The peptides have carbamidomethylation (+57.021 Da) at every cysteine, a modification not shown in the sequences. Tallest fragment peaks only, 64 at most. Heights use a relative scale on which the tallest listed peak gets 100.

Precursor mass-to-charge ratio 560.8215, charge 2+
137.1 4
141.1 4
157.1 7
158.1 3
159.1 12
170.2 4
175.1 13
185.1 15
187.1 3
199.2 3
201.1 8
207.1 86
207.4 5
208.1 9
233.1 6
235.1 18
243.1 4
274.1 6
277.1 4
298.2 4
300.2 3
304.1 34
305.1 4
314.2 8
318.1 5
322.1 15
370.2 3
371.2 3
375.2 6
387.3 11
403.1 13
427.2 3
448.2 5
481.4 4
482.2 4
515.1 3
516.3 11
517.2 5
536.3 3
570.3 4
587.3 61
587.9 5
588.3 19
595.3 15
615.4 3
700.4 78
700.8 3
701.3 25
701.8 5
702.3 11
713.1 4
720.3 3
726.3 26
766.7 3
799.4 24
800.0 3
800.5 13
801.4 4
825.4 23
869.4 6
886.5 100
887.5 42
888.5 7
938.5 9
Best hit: SFSVLAELVR
Probability: 0.99
Also possible: none close
Chemical formula: C51H85N13O15
Precursor error: -0.3 ppm
Matched intensity: 62%
Cleavages seen: 8 of 9
Source protein: TauD/TfdA-like domain-containing protein (Tery_2972, Q110E4)
Location: 45-54
Species: Trichodesmium erythraeum
Peak identities: {"886.5": "y8", "207.1": "a2", "700.4": "y6", "587.3": "y5", "887.5": "y8 13C", "304.1": "b3-H2O", "799.4": "y7", "235.1": "b2", "322.1": "b3", "403.1": "b4-H2O", "175.1": "y1", "516.3": "y4", "387.3": "y3", "157.1": "y1-H2O", "274.1": "y2", "869.4": "y8-NH3", "570.3": "y5-NH3", "370.2": "y3-NH3"}

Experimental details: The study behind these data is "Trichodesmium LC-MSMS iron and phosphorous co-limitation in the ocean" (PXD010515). Species sampled: Trichodesmium erythraeum IMS101. The sample: strain: IMS101. Proteolysis was carried out with trypsin. The mass spectrometer was Orbitrap Fusion. Fragment masses are of low resolution, good to about 0.5 m/z.